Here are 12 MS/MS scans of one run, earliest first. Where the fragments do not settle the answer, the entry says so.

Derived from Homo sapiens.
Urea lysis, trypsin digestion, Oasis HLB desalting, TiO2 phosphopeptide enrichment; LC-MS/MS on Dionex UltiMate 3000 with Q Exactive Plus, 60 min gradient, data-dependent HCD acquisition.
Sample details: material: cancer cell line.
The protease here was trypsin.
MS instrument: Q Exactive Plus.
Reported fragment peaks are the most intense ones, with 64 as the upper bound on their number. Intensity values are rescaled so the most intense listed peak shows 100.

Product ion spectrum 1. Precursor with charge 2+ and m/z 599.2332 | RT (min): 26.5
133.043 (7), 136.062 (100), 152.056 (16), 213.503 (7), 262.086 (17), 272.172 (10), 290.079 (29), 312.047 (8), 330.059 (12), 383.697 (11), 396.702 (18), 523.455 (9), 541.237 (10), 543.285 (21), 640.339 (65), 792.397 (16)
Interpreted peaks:
- 133.04: a1
- 262.09: a2
- 272.17: y2
- 290.08: b2
- 543.29: y5
- 640.34: y6
Putative peptide: C(+57.02)ETS(+79.97)PPSSPR (moderate, 80%); or C(+57.02)ET(+79.97)SPPSSPR (very low, 10%)
Same sequence; the site is what is uncertain.

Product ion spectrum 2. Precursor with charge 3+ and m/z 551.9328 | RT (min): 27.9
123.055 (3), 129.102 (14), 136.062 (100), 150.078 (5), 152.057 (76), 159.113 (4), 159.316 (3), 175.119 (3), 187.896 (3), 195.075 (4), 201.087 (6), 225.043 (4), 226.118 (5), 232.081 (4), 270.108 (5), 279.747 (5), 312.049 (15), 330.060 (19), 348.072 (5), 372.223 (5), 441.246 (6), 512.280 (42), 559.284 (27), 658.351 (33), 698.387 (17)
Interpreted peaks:
- 129.10: y1-H2O
- 226.12: b2-NH3
- 372.22: y3
- 441.25: y4-H3PO4
- 512.28: y5-H3PO4
- 559.28: b6
- 658.35: b7
- 698.39: y7-H3PO4
Putative peptide: KNGSTAVAESVAS(+79.97)PQK (high, 90%)
Elemental formula: C65H113N20O28P

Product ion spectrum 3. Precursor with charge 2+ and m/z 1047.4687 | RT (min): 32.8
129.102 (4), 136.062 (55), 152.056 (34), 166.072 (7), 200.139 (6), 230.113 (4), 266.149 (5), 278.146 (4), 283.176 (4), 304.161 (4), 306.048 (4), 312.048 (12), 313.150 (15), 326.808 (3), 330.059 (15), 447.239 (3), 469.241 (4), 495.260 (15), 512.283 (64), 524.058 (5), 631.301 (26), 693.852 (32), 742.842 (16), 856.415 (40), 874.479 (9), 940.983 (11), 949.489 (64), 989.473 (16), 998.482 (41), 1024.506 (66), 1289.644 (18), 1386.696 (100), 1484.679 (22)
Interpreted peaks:
- 200.14: b2
- 230.11: internal QT
- 266.15: internal PAP
- 283.18: b3-H3PO4
- 304.16: y2
- 512.28: b5-H3PO4
- 631.30: y5
- 693.85: y13-H3PO4++
- 742.84: y13++
- 856.42: y7
- 998.48: parent-H3PO4++
- 1024.51: y9
- 1289.64: y12-H3PO4
- 1386.70: y13-H3PO4
- 1484.68: y13
Putative peptide: AKT(+79.97)QTPPVS(+79.97)PAPQPTEER (low, 45%); or AKTQT(+79.97)PPVS(+79.97)PAPQPTEER (low, 45%)
Same sequence; the site is what is uncertain.

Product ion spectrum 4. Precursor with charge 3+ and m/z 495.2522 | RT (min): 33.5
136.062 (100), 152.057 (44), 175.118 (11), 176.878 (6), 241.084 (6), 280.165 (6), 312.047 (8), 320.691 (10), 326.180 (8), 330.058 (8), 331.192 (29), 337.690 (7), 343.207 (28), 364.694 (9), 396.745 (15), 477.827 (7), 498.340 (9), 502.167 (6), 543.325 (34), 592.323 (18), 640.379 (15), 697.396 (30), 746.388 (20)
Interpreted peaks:
- 175.12: y1
- 320.69: y6++
- 326.18: y3-NH3
- 343.21: y3
- 543.33: y5
- 592.32: b6-H3PO4
- 640.38: y6
- 697.40: y7
- 746.39: b8-H3PO4
Putative peptide: TPRPAS(+79.97)PGPSLPAR (low, 50%); or T(+79.97)PRPASPGPSLPAR (low, 40%)
Same sequence; the site is what is uncertain.

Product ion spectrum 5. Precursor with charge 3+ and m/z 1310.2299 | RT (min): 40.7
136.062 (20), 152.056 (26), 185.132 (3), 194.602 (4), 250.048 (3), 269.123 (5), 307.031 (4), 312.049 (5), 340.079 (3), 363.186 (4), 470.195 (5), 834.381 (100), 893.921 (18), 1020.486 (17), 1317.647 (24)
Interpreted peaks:
- 269.12: internal PGN
- 363.19: y3
- 470.20: internal PGNSN
- 834.38: y8
- 893.92: y18++
- 1020.49: y10
- 1317.65: y13
Putative peptide: AETASQSQRS(+79.97)PISDNSGC(+57.02)DAPGNSNPSLSVPSSAESEK (very low, 25%); or AETAS(+79.97)QSQRSPISDNSGC(+57.02)DAPGNSNPSLSVPSSAESEK (very low, 5%); or AETASQSQRSPISDNS(+79.97)GC(+57.02)DAPGNSNPSLSVPSSAESEK (very low, 5%); or AETASQSQRSPIS(+79.97)DNSGC(+57.02)DAPGNSNPSLSVPSSAESEK (very low, 5%); or other (low, 60%)
Same sequence; the site is what is uncertain.

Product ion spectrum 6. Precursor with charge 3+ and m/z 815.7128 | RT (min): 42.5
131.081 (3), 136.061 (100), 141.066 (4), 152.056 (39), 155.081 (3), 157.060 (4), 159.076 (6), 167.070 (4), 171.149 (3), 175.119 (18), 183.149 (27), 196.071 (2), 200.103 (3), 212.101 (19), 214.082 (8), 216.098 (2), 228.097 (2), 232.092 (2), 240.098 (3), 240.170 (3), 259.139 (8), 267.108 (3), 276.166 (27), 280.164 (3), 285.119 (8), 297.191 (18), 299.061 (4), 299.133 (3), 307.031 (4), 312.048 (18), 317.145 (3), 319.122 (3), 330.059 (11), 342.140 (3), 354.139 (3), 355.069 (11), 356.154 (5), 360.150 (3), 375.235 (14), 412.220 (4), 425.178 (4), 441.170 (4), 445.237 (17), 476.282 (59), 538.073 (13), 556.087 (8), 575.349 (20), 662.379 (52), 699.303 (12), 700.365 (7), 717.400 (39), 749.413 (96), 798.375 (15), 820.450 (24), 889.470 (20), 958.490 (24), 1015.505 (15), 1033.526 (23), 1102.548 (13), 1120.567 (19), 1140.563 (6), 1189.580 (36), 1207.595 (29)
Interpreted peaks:
- 131.08: a2
- 141.07: b2-H2O
- 155.08: internal GP
- 159.08: b2
- 175.12: y1
- 200.10: internal AQ
- 212.10: b3-H2O
- 214.08: internal SGS-H2O
- 216.10: internal ASG
- 232.09: internal SGS
- 259.14: y2-NH3
- 276.17: y2
- 299.13: b4-H2O
- 317.15: b4
- 319.12: internal SSGS
- 356.15: b5-H2O
- 375.24: y3
- 445.24: y9-H3PO4++
- 476.28: y4
- 575.35: y5
- 662.38: y6
- 699.30: b9-H2O
- 749.41: y7
- 798.38: b10-H2O
- 820.45: y8
- 889.47: y9-H3PO4
- 1033.53: y11-H3PO4
- 1140.56: b14
- 1207.60: y13-H3PO4
Putative peptide: ASASGSGAQVGGPISSGSS(+79.97)ASSVTVTR (high, 90%); or ASASGSGAQVGGPISSGS(+79.97)SASSVTVTR (very low, 5%)
Same sequence; the site is what is uncertain.
Elemental formula: C94H162N31O43P

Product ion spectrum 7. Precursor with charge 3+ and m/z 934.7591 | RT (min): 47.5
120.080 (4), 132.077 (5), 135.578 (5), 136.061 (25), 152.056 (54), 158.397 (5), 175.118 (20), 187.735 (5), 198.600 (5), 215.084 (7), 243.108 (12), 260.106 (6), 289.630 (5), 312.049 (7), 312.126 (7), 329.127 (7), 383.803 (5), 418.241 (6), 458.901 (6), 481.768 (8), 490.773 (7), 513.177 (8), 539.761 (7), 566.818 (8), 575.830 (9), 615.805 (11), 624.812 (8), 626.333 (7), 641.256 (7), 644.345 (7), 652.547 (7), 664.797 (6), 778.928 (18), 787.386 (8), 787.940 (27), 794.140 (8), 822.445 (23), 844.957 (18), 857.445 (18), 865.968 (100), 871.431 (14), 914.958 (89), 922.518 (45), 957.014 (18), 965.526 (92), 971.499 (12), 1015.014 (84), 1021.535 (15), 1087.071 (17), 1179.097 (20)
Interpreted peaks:
- 175.12: y1
- 260.11: b3
- 329.13: b4-H2O
- 490.77: y8-H3PO4++
- 539.76: y8++
- 575.83: y10-H3PO4++
- 615.81: y10-H2O++
- 624.81: y10++
- 626.33: y5-H2O
- 644.35: y5
- 787.94: y14-H3PO4++
- 871.43: y15-H3PO4++
- 914.96: y16-H3PO4++
- 971.50: y17-H3PO4++
- 1015.01: y18-H3PO4++
Putative peptide: AGMSSNQSISS(+79.97)PVLDAVPRT(+79.97)PSRER (moderate, 75%); or AGMSSNQSISS(+79.97)PVLDAVPRTPS(+79.97)RER (very low, 15%)
Same sequence; the site is what is uncertain.

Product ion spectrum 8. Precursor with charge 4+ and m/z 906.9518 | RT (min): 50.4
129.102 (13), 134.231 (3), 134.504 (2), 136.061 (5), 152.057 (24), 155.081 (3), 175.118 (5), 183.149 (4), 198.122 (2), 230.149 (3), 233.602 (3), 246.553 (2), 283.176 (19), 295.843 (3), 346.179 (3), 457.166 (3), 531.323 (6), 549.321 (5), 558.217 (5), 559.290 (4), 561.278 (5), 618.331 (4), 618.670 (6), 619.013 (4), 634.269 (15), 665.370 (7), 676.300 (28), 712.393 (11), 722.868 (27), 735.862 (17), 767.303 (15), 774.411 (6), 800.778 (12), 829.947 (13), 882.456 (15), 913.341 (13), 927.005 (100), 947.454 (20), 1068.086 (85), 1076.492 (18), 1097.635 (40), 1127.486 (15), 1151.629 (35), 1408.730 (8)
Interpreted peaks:
- 155.08: internal GP
- 175.12: y1
- 230.15: internal TK
- 283.18: internal PGK
- 457.17: b7++
- 531.32: y5
- 549.32: y10++
- 558.22: b5-H3PO4
- 618.33: y17+++
- 618.67: y17+++ isotope
- 712.39: y20+++
- 774.41: y7
- 800.78: y23+++
- 829.95: y15++
- 882.46: parent-H3PO4++++
- 913.34: b7
- 927.01: y17++
- 1068.09: y20++
- 1097.64: y10
- 1127.49: b11-H3PO4
- 1408.73: y13
Putative peptide: (-17.03)-QES(+79.97)FTKEPASGPPAPGKPPHISSHPLLQDLAATR (very low, 35%); or (-17.03)-QESFT(+79.97)KEPASGPPAPGKPPHISSHPLLQDLAATR (very low, 35%); or (-17.03)-QESFTKEPAS(+79.97)GPPAPGKPPHISSHPLLQDLAATR (very low, 15%)
Same sequence; the site is what is uncertain.

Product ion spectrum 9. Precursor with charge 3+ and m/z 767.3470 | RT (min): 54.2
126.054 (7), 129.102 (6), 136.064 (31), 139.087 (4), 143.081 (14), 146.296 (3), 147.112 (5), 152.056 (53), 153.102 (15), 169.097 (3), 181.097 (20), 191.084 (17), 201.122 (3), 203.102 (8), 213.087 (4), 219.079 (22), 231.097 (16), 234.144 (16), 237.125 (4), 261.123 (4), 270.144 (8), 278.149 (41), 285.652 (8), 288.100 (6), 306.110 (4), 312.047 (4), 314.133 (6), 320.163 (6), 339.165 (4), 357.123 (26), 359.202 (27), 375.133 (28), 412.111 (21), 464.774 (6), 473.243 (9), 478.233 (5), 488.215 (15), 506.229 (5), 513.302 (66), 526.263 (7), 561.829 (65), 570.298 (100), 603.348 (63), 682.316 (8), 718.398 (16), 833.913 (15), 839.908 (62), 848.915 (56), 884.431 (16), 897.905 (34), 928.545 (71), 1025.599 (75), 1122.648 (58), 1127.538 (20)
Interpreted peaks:
- 191.08: a2
- 219.08: b2
- 237.13: y5++
- 285.65: y6++
- 288.10: b3-H2O
- 306.11: b3
- 320.16: y7-H2O++
- 339.17: internal SPPG
- 375.13: b4-H2O
- 473.24: y5
- 478.23: a5
- 488.22: b5-H2O
- 506.23: b5
- 526.26: internal PPYPA
- 570.30: y6
- 682.32: b7-H2O
- 848.92: y18-H3PO4++
- 897.91: y18++
Putative peptide: SMSSIPPYPASSLAS(+79.97)SSPPGSGR (low, 40%); or SMSSIPPYPASSLASSS(+79.97)PPGSGR (very low, 30%); or SMSSIPPYPASSLASS(+79.97)SPPGSGR (very low, 10%); or SMSSIPPYPASS(+79.97)LASSSPPGSGR (very low, 5%); or other (very low, 15%)
Same sequence; the site is what is uncertain.

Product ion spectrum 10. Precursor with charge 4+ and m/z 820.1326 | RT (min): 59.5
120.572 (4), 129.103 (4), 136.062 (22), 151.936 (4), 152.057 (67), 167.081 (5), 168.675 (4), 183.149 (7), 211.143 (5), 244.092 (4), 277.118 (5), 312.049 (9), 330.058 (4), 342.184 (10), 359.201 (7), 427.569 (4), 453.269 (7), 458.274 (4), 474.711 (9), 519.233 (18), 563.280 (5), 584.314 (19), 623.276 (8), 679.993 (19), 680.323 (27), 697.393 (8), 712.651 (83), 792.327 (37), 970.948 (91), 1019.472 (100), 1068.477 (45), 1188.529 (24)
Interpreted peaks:
- 183.15: internal PL-CO
- 211.14: internal PL
- 244.09: internal GGE
- 342.18: b3
- 359.20: y3
- 453.27: internal PLLE
- 519.23: y4
- 584.31: b5
- 697.39: b6
- 712.65: y19+++
- 792.33: y7
- 1068.48: y19++
- 1188.53: y11
Putative peptide: MPLLELGGETTPPLSTERS(+79.97)PEAVGSEC(+57.02)PSR (low, 55%); or MPLLELGGETTPPLS(+79.97)TERSPEAVGSEC(+57.02)PSR (very low, 25%); or MPLLELGGETTPPLST(+79.97)ERSPEAVGSEC(+57.02)PSR (very low, 10%)
Same sequence; the site is what is uncertain.

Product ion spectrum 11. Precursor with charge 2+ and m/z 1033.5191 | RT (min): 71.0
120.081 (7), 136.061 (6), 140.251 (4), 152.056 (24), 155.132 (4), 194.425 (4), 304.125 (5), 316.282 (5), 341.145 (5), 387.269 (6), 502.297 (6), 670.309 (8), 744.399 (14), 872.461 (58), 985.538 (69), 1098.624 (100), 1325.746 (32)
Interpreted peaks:
- 120.08: imm. F
- 341.15: internal PEN
- 387.27: y3
- 502.30: y4
- 744.40: y6
- 872.46: y7
- 985.54: y8
- 1098.62: y9
- 1325.75: y11
Putative peptide: LSFS(+79.97)PENILIQNQDIVR (moderate, 75%); or LS(+79.97)FSPENILIQNQDIVR (very low, 10%)
Same sequence; the site is what is uncertain.

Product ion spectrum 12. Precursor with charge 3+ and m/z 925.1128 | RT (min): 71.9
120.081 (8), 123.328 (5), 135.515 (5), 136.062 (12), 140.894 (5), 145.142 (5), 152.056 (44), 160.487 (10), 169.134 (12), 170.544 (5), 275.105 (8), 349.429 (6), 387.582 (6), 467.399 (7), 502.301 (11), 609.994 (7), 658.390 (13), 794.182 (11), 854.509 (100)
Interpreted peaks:
- 120.08: imm. F
- 502.30: y4
- 658.39: y6
- 854.51: y8
Putative peptide: NSSSGVS(+79.97)PLYSPVSFC(+57.02)GIPVGVLQNK (very low, 20%); or NSSSGVSPLYS(+79.97)PVSFC(+57.02)GIPVGVLQNK (very low, 15%); or NSSSGVSPLY(+79.97)SPVSFC(+57.02)GIPVGVLQNK (very low, 5%); or NSSSGVSPLYSPVS(+79.97)FC(+57.02)GIPVGVLQNK (very low, 5%); or other (low, 55%)
Same sequence; the site is what is uncertain.